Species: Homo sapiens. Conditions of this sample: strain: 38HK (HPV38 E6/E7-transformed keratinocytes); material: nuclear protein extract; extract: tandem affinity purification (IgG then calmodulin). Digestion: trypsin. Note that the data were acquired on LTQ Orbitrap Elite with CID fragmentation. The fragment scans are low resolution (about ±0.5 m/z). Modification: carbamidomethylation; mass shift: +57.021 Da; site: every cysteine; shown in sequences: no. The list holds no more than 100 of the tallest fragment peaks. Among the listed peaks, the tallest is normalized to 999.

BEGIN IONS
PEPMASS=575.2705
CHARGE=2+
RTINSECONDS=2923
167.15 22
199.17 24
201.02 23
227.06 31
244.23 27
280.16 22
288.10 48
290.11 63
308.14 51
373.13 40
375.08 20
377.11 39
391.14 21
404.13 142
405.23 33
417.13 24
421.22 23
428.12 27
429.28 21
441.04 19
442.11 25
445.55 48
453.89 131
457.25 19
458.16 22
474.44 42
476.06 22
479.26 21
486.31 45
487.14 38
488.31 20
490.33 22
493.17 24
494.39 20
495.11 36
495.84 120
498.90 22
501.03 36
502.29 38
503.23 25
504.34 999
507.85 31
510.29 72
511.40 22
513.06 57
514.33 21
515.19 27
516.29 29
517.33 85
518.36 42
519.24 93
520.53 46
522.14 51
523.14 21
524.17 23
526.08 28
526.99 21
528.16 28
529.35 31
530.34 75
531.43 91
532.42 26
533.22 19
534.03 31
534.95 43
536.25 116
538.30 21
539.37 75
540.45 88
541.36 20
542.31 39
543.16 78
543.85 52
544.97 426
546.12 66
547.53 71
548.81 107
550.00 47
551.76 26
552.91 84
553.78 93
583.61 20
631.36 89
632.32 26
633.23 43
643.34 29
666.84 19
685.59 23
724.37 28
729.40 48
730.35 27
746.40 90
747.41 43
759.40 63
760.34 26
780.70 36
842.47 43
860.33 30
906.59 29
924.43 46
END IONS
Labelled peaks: 290.11: y(2) +DR, 404.13: y(3) +N, 517.33: y(4) +L, 631.36: y(5) +N, 759.40: y(6) +Q, 453.89: y(7)²⁺ +M[Oxidation], 504.34: y(8)²⁺ +T, 244.23: b(2) +[Carbamyl]-VT, 391.14: b(3) +M[Oxidation], 519.24: b(4) +Q, 633.23: b(5) +N, 746.40: b(6) +L, 860.33: b(7) +N, 373.13: b(3)-H2O, 842.47: b(7)-H2O, 405.23: y(3) M+1, 632.32: y(5) M+1, 747.41: b(6) M+1, 760.34: y(6) M+1
Call: [Carbamyl]-VTM[Oxidation]QNLNDR
Estimated confidence: fairly confident
Alternative assignments: none close
Mods: carbamylation on the N-terminus and oxidation on M3; Monoisotopic mass: 1148.5244 Da; Precursor mass error: +1.8 ppm; Explained intensity: 37%; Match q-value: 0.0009; Residues whose order the peaks leave open: D8-R9